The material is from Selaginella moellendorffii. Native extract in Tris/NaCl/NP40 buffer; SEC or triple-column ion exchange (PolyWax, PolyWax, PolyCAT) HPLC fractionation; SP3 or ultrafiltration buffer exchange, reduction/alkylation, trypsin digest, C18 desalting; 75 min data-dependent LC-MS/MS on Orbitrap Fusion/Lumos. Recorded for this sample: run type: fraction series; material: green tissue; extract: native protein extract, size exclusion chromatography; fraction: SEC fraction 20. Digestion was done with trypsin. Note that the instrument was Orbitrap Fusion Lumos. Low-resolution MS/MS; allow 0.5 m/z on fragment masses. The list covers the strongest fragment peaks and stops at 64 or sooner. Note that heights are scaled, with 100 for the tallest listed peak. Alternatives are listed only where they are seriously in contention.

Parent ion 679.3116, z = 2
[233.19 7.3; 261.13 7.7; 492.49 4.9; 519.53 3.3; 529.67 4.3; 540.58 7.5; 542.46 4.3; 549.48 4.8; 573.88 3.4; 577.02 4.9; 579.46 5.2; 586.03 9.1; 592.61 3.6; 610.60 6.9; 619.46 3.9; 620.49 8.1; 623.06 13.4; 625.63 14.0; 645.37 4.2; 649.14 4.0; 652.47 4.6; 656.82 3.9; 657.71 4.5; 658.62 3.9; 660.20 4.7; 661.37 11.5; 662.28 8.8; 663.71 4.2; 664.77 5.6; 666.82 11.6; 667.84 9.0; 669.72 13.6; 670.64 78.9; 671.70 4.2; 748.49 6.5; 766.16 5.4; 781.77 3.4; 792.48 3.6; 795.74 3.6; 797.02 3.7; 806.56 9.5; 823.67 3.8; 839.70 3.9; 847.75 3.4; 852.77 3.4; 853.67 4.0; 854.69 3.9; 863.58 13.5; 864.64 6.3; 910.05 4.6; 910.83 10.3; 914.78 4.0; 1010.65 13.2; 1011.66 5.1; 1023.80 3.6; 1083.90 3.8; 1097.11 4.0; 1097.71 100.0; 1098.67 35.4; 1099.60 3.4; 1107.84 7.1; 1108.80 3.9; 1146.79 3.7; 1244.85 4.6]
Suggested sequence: IFSFDEDEVEK
Reliability: firm, 99%
Molecular formula: C61H88N12O23 | Precursor error: +0.1 ppm | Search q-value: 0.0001
Peaks accounted for:
| m/z | ion |
|---|---|
| 549.48 | y9^2+ |
| 610.60 | b5 |
| 619.46 | y5 |
| 623.06 | y10^2+ |
| 670.64 | prec-18^2+ |
| 748.49 | y6 |
| 863.58 | y7 |
| 864.64 | y7 M+1 |
| 1010.65 | y8 |
| 1011.66 | y8 M+1 |
| 1097.71 | y9 |
| 1098.67 | y9 M+1 |
| 1244.85 | y10 |